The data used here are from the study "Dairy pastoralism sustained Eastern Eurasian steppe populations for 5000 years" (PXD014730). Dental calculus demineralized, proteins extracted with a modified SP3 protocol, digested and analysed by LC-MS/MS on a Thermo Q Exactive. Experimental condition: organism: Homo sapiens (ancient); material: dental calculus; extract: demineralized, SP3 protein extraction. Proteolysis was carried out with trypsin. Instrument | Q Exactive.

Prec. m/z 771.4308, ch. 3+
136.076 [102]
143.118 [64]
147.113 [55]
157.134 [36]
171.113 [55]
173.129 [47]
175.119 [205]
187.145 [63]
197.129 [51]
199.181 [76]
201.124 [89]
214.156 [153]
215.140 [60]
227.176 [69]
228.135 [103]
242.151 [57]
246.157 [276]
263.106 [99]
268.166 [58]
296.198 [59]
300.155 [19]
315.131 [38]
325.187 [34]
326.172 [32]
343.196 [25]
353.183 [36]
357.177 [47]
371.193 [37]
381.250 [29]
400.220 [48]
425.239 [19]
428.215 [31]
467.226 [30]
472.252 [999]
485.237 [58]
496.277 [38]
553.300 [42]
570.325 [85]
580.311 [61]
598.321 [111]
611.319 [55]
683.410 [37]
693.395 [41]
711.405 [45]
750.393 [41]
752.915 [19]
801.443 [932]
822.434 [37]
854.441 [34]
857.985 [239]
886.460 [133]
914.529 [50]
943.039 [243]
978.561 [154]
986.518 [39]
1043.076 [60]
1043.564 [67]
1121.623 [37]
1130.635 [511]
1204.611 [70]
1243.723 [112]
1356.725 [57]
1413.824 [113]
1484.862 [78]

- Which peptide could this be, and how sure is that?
  GGIEAGLLPGLLPGGRPVADPEAR - 99%

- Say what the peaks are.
  y1+ 175.12, y2+ 246.16, y4+ 472.25, y8+ 854.44, y12++ 611.32, y15++ 752.92, y16++ 801.44, y17++ 857.99, y18++ 914.53, y19++ 943.04, y21++ 1043.08, b3+ 228.14, b4+ 357.18, b5+ 428.22, b6+ 485.24, b7+ 598.32, b8+ 711.41, b11+ 978.56, y12-NH3+ 1204.61, b6-H2O+ 467.23, b7-H2O+ 580.31, b8-H2O+ 693.40, a5+ 400.22, a7+ 570.33, a8+ 683.41, int GI-CO 143.12, int GI 171.11, int PV 197.13, int LL-CO 199.18, int LL 227.18, int AGL 242.15, int LPG 268.17, int GIE 300.16, int LPGG 325.19, int GIEA 371.19, int GLLP 381.25

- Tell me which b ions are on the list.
  b3, b4, b5, b6, b7, b8 and b11.